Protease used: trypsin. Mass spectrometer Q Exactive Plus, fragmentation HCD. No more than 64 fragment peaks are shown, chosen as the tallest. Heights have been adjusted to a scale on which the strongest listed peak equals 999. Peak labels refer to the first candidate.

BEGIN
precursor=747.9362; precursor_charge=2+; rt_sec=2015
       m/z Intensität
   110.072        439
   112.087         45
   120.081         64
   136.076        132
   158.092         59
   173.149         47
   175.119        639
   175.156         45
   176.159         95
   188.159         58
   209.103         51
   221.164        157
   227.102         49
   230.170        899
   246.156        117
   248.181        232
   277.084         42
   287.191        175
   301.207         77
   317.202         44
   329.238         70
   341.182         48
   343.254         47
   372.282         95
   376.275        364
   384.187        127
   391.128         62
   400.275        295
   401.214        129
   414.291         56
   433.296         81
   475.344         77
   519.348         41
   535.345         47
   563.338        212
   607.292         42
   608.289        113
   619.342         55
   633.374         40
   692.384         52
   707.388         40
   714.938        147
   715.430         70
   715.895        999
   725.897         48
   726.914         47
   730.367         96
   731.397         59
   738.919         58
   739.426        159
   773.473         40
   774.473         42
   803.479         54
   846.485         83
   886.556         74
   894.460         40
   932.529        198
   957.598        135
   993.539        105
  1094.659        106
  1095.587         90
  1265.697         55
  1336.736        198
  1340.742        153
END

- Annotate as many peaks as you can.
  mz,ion
110.072,immonium H
112.087,immonium R-NH3
136.076,immonium Y
158.092,y1-NH3
175.119,y1
230.170,cleaved tag
287.191,b1
372.282,a2
384.187,y3-NH3
400.275,b2
401.214,y3
535.345,a3
563.338,b3
739.426,p-NH3^2+
773.473,b5
886.556,b6
932.529,y8
957.598,b7
1094.659,b8
1095.587,y9

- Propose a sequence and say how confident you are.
  [TMT6plex]-GIYPILAHPER
Confidence: 99%
Lower-ranked matches: nothing close

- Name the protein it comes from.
  protein-tyrosine-phosphatase (E8L03_20190, A0ABX6NKJ1), residues 105 to 115.

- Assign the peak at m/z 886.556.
  The identity of the m/z 886.556 peak is b6: the first 6 residues (GIYPIL), charge 1+.